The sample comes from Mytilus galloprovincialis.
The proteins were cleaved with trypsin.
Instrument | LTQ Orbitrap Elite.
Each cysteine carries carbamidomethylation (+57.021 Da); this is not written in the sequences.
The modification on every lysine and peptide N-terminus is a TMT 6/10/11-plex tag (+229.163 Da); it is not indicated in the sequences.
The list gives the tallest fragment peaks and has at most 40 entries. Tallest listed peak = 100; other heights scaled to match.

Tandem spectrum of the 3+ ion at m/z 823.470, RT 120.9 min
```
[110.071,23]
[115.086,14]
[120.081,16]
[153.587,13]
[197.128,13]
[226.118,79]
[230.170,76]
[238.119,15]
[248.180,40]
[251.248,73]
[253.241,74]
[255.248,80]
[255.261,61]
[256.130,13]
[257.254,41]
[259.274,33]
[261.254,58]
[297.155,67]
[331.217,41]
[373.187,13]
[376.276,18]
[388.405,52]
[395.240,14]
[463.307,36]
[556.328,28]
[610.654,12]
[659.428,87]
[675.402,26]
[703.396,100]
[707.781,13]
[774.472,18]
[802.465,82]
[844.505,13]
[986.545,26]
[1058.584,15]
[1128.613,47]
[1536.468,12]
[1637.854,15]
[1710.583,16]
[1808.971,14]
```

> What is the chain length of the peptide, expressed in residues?
20 residues long.

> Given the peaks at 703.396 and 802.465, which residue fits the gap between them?
Spacing 99.069 -> valine (V), residue mass 99.068.

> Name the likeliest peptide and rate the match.
TPQFVPSAAPQAVTGQPVSK, very strong, 99%

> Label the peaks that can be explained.
y1 at 376.276, y2 at 463.307, y4 at 659.428, y6 at 844.505, b1 at 331.217, b3 at 556.328, b4 at 703.396, b5 at 802.465, b7 at 986.545, b9 at 1128.613, a4 at 675.402, a5 at 774.472, int(PSA-H2O) at 238.119, int(PSA) at 256.130, int(APQ) at 297.155, int(PQF) at 373.187, Imm-F at 120.081, cleaved tag at 230.170

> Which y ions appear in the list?
y1, y2, y4 and y6.

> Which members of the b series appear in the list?
b1, b3, b4, b5, b7 and b9.

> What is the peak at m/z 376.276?
m/z 376.276 is due to y1, that is, the last residue (K), charge 1+.

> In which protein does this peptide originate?
protein-tyrosine-phosphatase (MGAL_10B075682, A0A8B6HHH4), residues 522 to 541.